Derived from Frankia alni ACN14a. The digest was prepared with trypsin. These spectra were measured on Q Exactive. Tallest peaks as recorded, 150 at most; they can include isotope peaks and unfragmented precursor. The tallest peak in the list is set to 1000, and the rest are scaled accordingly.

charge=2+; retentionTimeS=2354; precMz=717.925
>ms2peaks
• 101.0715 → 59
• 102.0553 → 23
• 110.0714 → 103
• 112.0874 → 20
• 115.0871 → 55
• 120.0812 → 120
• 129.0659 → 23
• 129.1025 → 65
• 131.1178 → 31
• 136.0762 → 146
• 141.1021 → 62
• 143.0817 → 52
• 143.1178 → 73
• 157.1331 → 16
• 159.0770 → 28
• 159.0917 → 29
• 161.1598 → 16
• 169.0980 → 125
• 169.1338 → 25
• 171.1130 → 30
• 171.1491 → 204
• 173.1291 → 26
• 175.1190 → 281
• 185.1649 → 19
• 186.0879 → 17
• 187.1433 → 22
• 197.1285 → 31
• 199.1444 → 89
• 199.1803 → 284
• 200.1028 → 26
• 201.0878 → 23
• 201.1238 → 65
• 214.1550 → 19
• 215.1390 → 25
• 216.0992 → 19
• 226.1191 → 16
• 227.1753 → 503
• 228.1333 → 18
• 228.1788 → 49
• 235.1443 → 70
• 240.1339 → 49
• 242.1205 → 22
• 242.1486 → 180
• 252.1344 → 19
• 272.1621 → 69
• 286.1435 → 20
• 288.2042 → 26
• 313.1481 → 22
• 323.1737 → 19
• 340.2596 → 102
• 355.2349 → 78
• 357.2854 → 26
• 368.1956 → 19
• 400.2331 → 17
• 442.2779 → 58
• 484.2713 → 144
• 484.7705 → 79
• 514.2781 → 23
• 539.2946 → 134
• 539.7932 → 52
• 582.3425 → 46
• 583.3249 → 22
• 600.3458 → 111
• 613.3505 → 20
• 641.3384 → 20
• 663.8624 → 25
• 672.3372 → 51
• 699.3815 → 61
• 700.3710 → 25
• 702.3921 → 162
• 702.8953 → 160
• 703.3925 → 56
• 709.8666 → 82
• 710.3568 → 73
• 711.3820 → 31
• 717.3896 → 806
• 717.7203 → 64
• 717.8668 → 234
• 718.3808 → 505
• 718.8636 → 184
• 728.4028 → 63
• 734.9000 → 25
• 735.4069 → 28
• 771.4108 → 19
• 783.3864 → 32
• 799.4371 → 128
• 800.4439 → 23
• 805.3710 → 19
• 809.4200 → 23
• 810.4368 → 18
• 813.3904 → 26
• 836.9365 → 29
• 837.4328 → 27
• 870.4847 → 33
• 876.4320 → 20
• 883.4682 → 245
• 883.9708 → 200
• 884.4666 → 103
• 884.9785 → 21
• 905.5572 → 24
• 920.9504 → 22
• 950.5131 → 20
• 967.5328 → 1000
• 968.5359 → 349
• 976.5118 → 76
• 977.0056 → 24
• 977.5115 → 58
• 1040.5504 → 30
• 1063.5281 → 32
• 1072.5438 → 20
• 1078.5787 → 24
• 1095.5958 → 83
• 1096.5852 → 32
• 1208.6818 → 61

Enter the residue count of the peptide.
14 residues long.

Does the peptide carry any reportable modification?
Modifications to report: none.

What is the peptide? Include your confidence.
ILLQPAAQGTPAVR
Confidence in the match: high

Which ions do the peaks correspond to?
967.53 y10; 227.18 b2; 968.54 y10 isotope; 199.18 a2; 175.12 y1; 242.15 int LQ; 484.27 y10^2+; 539.29 y11-18^2+; 799.44 y8; 169.10 int PA; 600.35 y6; 340.26 b3; 1095.60 y11; 484.77 y10^2+ isotope; 355.23 int LLQ; 143.12 int AV-28; 728.40 y7; 141.10 int PA-28; 1208.68 y12; 101.07 imm. Q; 442.28 y4; 115.09 int AA-28; 143.08 int AA; 539.79 y11-18^2+ isotope; 228.18 b2 isotope; 240.13 int PAA; 582.34 y6-18; 870.48 y9; 711.38 y7-17; 171.11 int AV; 159.08 int GT; 200.10 int AQ; 1078.58 y11-17; 800.44 y8 isotope; 583.32 y6-17; 112.09 imm. R-17; 950.51 y10-17; 214.16 int LQ-28; 368.20 int QPAA; 186.09 int QG; 226.12 int QP

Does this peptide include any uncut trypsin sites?
The peptide contains none.